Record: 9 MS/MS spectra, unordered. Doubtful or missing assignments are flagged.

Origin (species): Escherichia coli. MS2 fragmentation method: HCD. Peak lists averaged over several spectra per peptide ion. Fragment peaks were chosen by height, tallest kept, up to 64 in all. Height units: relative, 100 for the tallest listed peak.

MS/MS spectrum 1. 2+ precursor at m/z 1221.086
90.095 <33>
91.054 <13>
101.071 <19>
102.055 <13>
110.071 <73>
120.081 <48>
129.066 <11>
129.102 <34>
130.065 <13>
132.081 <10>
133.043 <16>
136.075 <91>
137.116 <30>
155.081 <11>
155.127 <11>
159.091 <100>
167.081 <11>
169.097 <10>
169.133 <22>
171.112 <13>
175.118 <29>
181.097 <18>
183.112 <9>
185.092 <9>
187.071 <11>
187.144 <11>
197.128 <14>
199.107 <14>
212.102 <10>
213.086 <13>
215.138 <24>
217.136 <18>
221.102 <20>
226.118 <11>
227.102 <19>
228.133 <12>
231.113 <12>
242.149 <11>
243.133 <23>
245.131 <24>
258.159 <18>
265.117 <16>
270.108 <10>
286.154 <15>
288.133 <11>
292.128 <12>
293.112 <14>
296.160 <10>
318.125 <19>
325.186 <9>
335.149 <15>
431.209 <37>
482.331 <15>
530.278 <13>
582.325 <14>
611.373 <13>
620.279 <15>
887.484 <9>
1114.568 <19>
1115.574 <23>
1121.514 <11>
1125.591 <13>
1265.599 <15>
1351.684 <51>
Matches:
#1 IMWVMYEHPETHFEELALR(+10), 0.90
Formula: C106[13C]6H163N23[15N]4O30S2
Monoisotopic mass: 2440.1583 Da
Cleavages seen: 8 of 18
Stretches of unproven order: I1-M2, M5-H8, P9-E10, T11-H12, F13-E14, L16-R19
Fragment ions: E immonium (102.055), H immonium (110.071), F immonium (120.081), Y immonium (136.075), W immonium (159.091), a2 (217.136), b2 (245.131), b3 (431.209), y4 (482.331), b4 (530.278), y5 (611.373), y7 (887.484), y9 (1125.591), y11 (1351.684)

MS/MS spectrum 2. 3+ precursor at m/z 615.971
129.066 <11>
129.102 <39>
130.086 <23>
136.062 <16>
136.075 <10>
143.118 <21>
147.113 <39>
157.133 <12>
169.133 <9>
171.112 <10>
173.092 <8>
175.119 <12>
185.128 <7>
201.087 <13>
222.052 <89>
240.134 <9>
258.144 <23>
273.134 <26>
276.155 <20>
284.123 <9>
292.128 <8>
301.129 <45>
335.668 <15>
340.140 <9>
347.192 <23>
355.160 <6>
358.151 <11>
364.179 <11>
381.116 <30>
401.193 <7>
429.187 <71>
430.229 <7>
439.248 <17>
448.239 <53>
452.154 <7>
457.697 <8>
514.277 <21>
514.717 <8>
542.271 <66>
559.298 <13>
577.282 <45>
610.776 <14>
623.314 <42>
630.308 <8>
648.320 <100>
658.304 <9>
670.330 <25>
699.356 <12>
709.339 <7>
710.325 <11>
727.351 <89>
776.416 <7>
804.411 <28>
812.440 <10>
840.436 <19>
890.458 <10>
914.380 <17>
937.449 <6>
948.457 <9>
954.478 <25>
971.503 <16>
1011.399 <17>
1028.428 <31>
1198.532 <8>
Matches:
#1 HYGALQGLNK(cm)AET(cm)AEK, 0.99
Formula: C79H124N22O29
Monoisotopic mass: 1844.8905 Da
Cleavages seen: 11 of 15
Stretches of unproven order: H1-Y2, K10-T13
Fragment ions: internal GA (129.066), y1-H2O (129.102), y1-NH3 (130.086), Y immonium (136.075), internal GL-CO (143.118), y1 (147.113), internal AL-CO (157.133), internal GL (171.112), internal AE-CO (173.092), internal AL (185.128), internal AE (201.087), y2-H2O (258.144), a2 (273.134), y2 (276.155), internal YGA (292.128), b2 (301.129), b6(2+) (335.668), b3-H2O (340.140), y3 (347.192), b3 (358.151), b7(2+) (364.179), a4 (401.193), b4 (429.187), a5 (514.277), b5 (542.271), b6 (670.330), a7 (699.356), b7-NH3 (710.325), b7 (727.351), a8 (812.440), b8 (840.436), b9-NH3 (937.449), b9 (954.478)

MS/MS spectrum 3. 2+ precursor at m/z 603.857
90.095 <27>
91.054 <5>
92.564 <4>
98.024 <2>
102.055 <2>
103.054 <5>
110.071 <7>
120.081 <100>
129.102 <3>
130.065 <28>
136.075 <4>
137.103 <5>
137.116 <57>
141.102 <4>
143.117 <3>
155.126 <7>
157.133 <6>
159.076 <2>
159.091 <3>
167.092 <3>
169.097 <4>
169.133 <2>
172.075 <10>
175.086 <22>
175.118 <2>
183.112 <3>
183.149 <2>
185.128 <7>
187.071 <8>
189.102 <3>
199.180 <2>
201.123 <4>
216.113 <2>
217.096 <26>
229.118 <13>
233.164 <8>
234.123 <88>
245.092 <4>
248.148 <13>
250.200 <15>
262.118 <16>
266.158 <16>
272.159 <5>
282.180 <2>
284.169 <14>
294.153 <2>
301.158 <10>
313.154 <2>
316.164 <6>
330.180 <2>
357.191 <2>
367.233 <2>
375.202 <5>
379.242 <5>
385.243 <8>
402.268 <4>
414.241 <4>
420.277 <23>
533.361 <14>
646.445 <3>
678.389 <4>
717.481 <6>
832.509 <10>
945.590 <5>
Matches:
#1 NFIDAIIK(+8)EK(+8), 0.99
Formula: C43[13C]12H91N9[15N]4O16
Monoisotopic mass: 1205.6991 Da
Cleavages seen: 8 of 9
Stretches of unproven order: N1-F2
Fragment ions: E immonium (102.055), F immonium (120.081), y1-H2O (137.116), y1 (155.126), internal AI-CO (157.133), internal DA-CO (159.076), internal AI (185.128), internal DA (187.071), internal ID-CO (201.123), internal ID (229.118), a2 (234.123), b2-NH3 (245.092), internal IK(+8) (250.200), b2 (262.118), y2-H2O (266.158), y2 (284.169), b3-H2O (357.191), b3 (375.202), internal IK(+8)E (379.242), y3-H2O (402.268), y3 (420.277), y4 (533.361), y5 (646.445), y6 (717.481), y7 (832.509), y8 (945.590)

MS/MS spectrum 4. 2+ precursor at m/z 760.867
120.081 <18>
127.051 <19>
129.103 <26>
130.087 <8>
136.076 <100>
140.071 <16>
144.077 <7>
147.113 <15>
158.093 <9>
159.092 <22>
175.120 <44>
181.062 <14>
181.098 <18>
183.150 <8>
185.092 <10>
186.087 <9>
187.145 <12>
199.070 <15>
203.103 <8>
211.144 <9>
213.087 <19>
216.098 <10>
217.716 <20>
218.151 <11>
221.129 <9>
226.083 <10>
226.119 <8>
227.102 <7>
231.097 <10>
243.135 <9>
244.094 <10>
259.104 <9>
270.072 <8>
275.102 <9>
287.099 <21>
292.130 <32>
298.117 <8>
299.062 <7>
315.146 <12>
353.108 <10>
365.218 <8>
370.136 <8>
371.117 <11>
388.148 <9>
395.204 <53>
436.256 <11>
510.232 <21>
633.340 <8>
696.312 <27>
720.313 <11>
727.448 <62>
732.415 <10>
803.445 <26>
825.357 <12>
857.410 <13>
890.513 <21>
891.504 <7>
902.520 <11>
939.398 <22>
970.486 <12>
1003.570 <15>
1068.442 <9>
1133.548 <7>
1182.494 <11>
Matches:
#1 DDTGETVAVEVVMR, 0.90
Formula: C62H105N17O25S
Monoisotopic mass: 1519.7188 Da
Cleavages seen: 6 of 13
Stretches of unproven order: D1-E5, E10-M13
Fragment ions: y1-NH3 (158.093), y1 (175.120), b4-H2O (371.117), y5 (633.340), y6 (732.415), y7 (803.445), y8 (902.520), y9 (1003.570)

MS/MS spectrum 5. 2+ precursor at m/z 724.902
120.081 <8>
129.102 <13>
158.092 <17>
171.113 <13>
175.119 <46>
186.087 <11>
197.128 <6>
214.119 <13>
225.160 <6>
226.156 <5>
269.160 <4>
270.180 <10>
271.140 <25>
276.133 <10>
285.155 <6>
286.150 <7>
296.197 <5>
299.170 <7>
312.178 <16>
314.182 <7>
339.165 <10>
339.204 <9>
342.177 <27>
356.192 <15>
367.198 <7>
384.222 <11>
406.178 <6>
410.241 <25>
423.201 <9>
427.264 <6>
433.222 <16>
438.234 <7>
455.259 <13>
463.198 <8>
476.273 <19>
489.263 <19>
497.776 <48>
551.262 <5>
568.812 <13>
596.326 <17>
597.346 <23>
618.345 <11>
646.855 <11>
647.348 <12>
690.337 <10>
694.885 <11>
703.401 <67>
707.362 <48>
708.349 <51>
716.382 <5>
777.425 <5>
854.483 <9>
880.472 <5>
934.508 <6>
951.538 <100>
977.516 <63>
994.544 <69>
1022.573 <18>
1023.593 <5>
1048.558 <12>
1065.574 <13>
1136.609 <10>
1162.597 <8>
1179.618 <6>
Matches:
#1 IGVNAPK(carb)EVSVHR, 0.99
Formula: C62H105N21O19
Monoisotopic mass: 1447.7896 Da
Cleavages seen: 8 of 12
Stretches of unproven order: I1-G2, P6-E8, S10-V11
Fragment ions: y1-NH3 (158.092), b2 (171.113), y1 (175.119), internal NA (186.087), internal VN (214.119), internal PK(carb) (269.160), b3 (270.180), internal GVN (271.140), internal VNA (285.155), y2 (312.178), internal GVNA (342.177), b4-NH3 (367.198), b4 (384.222), a5 (427.264), b5-NH3 (438.234), b5 (455.259), b9(2+) (476.273), y8-NH3(2+) (489.263), y8(2+) (497.776), y5 (597.346), precursor-NH3(2+) (716.382), y7-NH3 (880.472), b9-NH3 (934.508), b9 (951.538), y8-NH3 (977.516), y8 (994.544), y9-NH3 (1048.558), y9 (1065.574), y10-NH3 (1162.597), y10 (1179.618)

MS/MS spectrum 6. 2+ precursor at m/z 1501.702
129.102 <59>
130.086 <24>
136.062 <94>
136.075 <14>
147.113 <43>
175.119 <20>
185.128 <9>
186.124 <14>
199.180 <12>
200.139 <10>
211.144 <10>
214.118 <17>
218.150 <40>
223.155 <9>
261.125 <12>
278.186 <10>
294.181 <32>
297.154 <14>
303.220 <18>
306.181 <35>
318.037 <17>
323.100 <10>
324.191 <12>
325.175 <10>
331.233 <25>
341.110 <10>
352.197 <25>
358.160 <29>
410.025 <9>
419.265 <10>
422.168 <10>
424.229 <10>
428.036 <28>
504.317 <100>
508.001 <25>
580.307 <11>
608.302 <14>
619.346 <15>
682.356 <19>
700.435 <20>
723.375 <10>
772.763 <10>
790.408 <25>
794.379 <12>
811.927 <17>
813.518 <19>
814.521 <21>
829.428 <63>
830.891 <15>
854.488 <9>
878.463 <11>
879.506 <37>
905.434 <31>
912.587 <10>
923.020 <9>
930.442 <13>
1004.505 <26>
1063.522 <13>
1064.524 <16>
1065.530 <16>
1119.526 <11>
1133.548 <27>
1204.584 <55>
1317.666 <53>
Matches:
#1 VY(ph)GNIDEDGVC(cam)RVKIAEVDGNDPLFK, 0.45
#2 Y(ph)VGNIDEDGVC(cam)RVKIAEVDGNDPLFK, 0.30
Fragment ions for the first candidate: y1-H2O (129.102), y1-NH3 (130.086), Y immonium (136.075), y1 (147.113), y2 (294.181), internal IDE (358.160), y4 (504.317), y5 (619.346), y7 (790.408), y8 (905.434), y9 (1004.505), y10 (1133.548), y11 (1204.584), y12 (1317.666)

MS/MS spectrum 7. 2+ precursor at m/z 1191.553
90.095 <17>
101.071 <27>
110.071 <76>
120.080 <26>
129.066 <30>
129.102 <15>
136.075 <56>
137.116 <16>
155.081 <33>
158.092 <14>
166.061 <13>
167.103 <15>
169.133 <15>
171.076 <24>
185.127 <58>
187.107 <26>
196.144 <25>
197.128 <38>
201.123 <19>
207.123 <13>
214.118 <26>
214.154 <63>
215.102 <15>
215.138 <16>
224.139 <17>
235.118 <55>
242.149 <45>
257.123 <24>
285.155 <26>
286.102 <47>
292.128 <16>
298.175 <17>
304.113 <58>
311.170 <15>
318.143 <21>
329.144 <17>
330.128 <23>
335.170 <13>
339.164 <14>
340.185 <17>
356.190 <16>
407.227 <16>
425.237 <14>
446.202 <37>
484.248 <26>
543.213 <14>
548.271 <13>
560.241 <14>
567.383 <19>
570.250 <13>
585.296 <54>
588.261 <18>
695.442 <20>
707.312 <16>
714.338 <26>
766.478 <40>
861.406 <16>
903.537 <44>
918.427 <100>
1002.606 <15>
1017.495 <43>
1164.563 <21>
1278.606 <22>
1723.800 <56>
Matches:
#1 TSDVNAAPGYQNFVGFETGANGR(+10), 0.99
Formula: C96[13C]6H150N26[15N]4O36
Monoisotopic mass: 2381.0912 Da
Cleavages seen: 14 of 22
Stretches of unproven order: T1-D3, V4-A6, P8-Q11, G19-A20
Fragment ions: Q immonium (101.071), F immonium (120.080), internal GA (129.066), Y immonium (136.075), internal PG (155.081), b2-H2O (171.076), y1 (185.127), internal DV-CO (187.107), internal VN (214.118), internal DV (215.102), y2-H2O (224.139), y2 (242.149), internal NAA (257.123), internal VNA (285.155), b3-H2O (286.102), internal YQ (292.128), b3 (304.113), internal PGY (318.143), internal DVN (329.144), y3-NH3 (339.164), y3 (356.190), internal PGYQ (446.202), y5 (484.248), internal PGYQN (560.241), b6-H2O (570.250), y6 (585.296), b6 (588.261), internal PGYQNF (707.312), y7 (714.338), y8 (861.406), y9 (918.427), y10 (1017.495), y11 (1164.563), y12 (1278.606), y16 (1723.800)

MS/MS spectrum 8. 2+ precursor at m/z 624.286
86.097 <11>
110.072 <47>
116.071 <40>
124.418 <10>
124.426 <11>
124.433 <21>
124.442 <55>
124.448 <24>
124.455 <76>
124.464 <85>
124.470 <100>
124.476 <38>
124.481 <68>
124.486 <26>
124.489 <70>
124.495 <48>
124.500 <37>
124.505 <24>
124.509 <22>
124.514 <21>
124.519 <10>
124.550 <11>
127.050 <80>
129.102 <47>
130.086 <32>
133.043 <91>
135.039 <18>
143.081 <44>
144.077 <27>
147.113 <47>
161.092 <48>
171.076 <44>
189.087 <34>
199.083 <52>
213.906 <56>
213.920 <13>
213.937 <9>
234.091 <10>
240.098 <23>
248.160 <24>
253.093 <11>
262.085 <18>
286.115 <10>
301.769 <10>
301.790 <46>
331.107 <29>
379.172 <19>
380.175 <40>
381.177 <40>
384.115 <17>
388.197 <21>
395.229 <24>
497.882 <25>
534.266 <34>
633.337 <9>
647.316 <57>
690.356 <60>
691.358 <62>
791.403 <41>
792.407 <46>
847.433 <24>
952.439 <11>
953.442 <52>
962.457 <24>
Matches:
#1 (cam)-NNDTVHDFTK, 0.90
Formula: C52H78N16O20
Monoisotopic mass: 1246.5578 Da
Cleavages seen: 6 of 9
Stretches of unproven order: N1-N2, T4-V5, H6-D7
Fragment ions: H immonium (110.072), y1-H2O (129.102), y1-NH3 (130.086), a1 (144.077), y1 (147.113), y2 (248.160), b2 (286.115), b3-NH3 (384.115), y3 (395.229), y5 (647.316), y7 (847.433), y8 (962.457)

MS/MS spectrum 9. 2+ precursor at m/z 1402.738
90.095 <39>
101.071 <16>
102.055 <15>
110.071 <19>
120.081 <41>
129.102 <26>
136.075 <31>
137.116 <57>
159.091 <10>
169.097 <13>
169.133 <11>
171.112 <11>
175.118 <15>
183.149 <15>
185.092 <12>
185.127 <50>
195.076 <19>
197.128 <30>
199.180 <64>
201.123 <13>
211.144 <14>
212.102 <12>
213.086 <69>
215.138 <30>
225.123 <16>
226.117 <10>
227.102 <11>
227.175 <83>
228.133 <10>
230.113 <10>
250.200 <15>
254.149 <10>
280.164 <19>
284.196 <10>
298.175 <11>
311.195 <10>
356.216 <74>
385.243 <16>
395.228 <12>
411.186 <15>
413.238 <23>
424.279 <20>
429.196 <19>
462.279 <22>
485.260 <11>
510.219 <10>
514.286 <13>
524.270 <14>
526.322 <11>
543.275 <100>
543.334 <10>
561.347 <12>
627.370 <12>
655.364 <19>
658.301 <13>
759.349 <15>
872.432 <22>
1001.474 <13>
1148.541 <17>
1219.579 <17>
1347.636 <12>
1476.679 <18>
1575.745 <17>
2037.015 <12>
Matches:
#1 ILEIEGLPDLK(+8)VEQAFELTDASAER(+10), 0.98
Formula: C111[13C]12H200N24[15N]6O43
Monoisotopic mass: 2803.4610 Da
Cleavages seen: 15 of 24
Stretches of unproven order: I4-G6, P8-K11, A21-E24
Fragment ions: Q immonium (101.071), E immonium (102.055), F immonium (120.081), internal GL (171.112), internal LP-CO (183.149), internal PD-CO (185.092), y1 (185.127), internal LT-H2O (197.128), a2 (199.180), internal LP (211.144), internal ASA-H2O (212.102), internal PD (213.086), internal LT (215.138), b2 (227.175), internal ASA (230.113), internal LK(+8) (250.200), b3 (356.216), internal IEGL (413.238), internal EIEG (429.196), internal PDLK(+8) (462.279), internal LEIE (485.260), y5 (543.275), internal PDLK(+8)V (561.347), a6 (627.370), b6 (655.364), y6 (658.301), y7 (759.349), y8 (872.432), y9 (1001.474), y10 (1148.541), y11 (1219.579), y12 (1347.636), y13 (1476.679), y14 (1575.745), y18 (2037.015)